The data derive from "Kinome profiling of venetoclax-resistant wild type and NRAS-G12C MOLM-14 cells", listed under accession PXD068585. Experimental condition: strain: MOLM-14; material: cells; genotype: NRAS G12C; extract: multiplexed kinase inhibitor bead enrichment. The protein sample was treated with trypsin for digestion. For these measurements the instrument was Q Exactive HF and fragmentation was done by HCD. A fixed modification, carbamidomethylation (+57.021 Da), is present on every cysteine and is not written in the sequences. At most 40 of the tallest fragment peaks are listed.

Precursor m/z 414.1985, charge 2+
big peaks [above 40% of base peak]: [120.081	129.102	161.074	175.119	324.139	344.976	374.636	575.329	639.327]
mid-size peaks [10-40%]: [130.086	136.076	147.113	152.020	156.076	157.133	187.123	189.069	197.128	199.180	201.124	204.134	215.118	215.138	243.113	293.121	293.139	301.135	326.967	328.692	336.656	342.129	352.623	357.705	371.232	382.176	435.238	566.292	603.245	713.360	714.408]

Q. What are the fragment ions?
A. 175.119 = y1, 435.238 = y3, 639.327 = y5, 189.069 = b2, 575.329 = y5-CH4SO, 161.074 = a2, 120.081 = imm(F)

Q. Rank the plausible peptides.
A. GMGFLM(ox)R
How sure: 95%
Not ruled out: none

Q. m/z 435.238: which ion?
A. Assignment for m/z 435.238: y3, i.e. the last 3 residues (LMR), charge 1+.

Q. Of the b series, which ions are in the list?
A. b2.